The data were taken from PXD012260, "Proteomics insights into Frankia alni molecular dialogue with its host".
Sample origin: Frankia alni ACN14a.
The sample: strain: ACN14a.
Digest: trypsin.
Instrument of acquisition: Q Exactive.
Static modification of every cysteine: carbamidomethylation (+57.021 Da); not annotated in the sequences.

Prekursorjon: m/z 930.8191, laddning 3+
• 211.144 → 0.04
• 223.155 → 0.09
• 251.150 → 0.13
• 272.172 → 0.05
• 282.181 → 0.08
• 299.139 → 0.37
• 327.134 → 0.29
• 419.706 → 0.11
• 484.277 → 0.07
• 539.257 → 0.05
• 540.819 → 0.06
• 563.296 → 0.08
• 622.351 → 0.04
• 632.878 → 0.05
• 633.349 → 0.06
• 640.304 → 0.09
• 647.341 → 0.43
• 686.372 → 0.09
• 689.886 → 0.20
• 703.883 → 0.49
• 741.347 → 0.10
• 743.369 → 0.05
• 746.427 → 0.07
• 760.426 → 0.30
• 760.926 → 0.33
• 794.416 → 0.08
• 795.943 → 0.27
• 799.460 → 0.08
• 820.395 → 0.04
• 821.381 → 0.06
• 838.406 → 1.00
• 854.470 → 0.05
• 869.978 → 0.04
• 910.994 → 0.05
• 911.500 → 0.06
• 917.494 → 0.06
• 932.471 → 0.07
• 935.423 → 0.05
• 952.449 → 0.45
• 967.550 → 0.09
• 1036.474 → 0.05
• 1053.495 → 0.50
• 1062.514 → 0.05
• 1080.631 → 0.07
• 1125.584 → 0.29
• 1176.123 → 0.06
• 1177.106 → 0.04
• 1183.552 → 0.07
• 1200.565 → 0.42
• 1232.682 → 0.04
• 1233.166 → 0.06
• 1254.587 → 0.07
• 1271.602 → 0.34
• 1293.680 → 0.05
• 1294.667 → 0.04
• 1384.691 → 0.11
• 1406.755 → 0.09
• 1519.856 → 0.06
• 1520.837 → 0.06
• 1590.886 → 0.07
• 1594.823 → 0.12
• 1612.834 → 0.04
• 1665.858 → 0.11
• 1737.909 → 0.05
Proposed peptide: YYIGGLLHHAPALLAFTNPTTNSYR
Match probability: 99%
Mass error: +2.3 ppm | Bond coverage: 14 of 24 | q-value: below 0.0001 | Order not shown by the fragments: G4-H8, H9-A10, P11-A12, N22-R25
Peak annotations:
• 211.144 → 0.04 none
• 223.155 → 0.09 int(LH-CO)
• 251.150 → 0.13 int(LH)
• 272.172 → 0.05 none
• 282.181 → 0.08 int(PAL)
• 299.139 → 0.37 a2
• 327.134 → 0.29 b2
• 419.706 → 0.11 y7 2+
• 484.277 → 0.07 none
• 539.257 → 0.05 y4
• 540.819 → 0.06 none
• 563.296 → 0.08 b10 2+
• 622.351 → 0.04 none
• 632.878 → 0.05 none
• 633.349 → 0.06 none
• 640.304 → 0.09 y5
• 647.341 → 0.43 b12 2+
• 686.372 → 0.09 none
• 689.886 → 0.20 none
• 703.883 → 0.49 b13 2+
• 741.347 → 0.10 y6
• 743.369 → 0.05 none
• 746.427 → 0.07 none
• 760.426 → 0.30 b14 2+
• 760.926 → 0.33 b14 2+ 13C
• 794.416 → 0.08 none
• 795.943 → 0.27 b15 2+
• 799.460 → 0.08 none
• 820.395 → 0.04 y7-H2O
• 821.381 → 0.06 y7-NH3
• 838.406 → 1.00 y7
• 854.470 → 0.05 none
• 869.978 → 0.04 none
• 910.994 → 0.05 b17-H2O 2+
• 911.500 → 0.06 b17-H2O 2+ 13C
• 917.494 → 0.06 b8
• 932.471 → 0.07 none
• 935.423 → 0.05 y8-NH3
• 952.449 → 0.45 y8
• 967.550 → 0.09 none
• 1036.474 → 0.05 y9-NH3
• 1053.495 → 0.50 y9
• 1062.514 → 0.05 none
• 1080.631 → 0.07 none
• 1125.584 → 0.29 b10
• 1176.123 → 0.06 y22 2+
• 1177.106 → 0.04 none
• 1183.552 → 0.07 none
• 1200.565 → 0.42 y10
• 1232.682 → 0.04 none
• 1233.166 → 0.06 none
• 1254.587 → 0.07 y11-NH3
• 1271.602 → 0.34 y11
• 1293.680 → 0.05 b12
• 1294.667 → 0.04 none
• 1384.691 → 0.11 y12
• 1406.755 → 0.09 b13
• 1519.856 → 0.06 b14
• 1520.837 → 0.06 none
• 1590.886 → 0.07 b15
• 1594.823 → 0.12 none
• 1612.834 → 0.04 none
• 1665.858 → 0.11 y15
• 1737.909 → 0.05 none